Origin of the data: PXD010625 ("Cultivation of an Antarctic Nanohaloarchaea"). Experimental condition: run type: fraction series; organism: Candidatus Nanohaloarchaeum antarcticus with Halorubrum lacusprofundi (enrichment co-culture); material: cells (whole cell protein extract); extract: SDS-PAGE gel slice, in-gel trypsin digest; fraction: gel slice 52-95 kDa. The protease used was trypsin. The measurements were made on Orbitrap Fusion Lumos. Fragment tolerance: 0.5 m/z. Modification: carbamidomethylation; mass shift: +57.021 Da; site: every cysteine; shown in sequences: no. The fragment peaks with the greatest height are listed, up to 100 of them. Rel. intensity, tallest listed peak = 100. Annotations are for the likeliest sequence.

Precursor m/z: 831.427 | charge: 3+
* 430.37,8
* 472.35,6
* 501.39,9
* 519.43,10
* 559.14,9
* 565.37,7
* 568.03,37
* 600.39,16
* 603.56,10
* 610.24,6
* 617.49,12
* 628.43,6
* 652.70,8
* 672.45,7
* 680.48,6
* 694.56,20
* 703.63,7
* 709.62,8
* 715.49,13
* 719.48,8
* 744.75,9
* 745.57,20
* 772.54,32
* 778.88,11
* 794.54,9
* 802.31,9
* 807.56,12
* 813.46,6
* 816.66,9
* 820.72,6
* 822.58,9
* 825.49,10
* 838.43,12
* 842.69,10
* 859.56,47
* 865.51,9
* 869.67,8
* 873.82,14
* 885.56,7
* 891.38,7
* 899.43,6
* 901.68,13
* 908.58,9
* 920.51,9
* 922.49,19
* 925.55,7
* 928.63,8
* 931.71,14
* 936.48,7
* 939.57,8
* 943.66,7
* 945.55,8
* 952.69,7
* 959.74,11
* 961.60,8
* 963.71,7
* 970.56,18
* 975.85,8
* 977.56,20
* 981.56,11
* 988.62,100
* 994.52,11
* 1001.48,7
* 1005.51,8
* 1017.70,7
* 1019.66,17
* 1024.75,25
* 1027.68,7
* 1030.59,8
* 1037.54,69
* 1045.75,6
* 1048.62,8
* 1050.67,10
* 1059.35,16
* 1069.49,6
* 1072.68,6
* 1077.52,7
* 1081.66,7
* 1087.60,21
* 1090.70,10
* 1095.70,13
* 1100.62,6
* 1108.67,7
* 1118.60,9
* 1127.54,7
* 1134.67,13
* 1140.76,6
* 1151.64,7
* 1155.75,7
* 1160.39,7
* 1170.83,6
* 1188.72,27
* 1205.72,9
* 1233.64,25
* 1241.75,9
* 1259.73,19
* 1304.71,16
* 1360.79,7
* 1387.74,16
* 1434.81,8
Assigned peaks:
m/z 430.37: y4
m/z 501.39: y5 +A
m/z 600.39: y6 +V
m/z 715.49: y7 +D
m/z 772.54: y8 +G
m/z 859.56: y9 +S
m/z 988.62: y10 +E
m/z 1087.60: y11 +V
m/z 1188.72: y12 +T
m/z 1259.73: y13 +A
m/z 565.37: b6
m/z 807.56: b8 +EL
m/z 922.49: b9 +D
m/z 1037.54: b10 +D
m/z 519.43: b10^2
m/z 1134.67: b11 +P
m/z 568.03: b11^2
m/z 1233.64: b12 +V
m/z 617.49: b12^2
m/z 1304.71: b13 +A
m/z 703.63: b14^2 +T
m/z 970.56: y10-H2O
m/z 1241.75: y13-H2O
m/z 1387.74: b14-H2O
m/z 694.56: b14-H2O^2 or b7
m/z 825.49: precursor-H2O^3
Interpretation: TAAALHELDDPVATVESGDVAAIAR
Conf.: 0.99
Modifications: none
Matched intensity: 47%
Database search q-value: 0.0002
Neutral mass: 2491.259 Da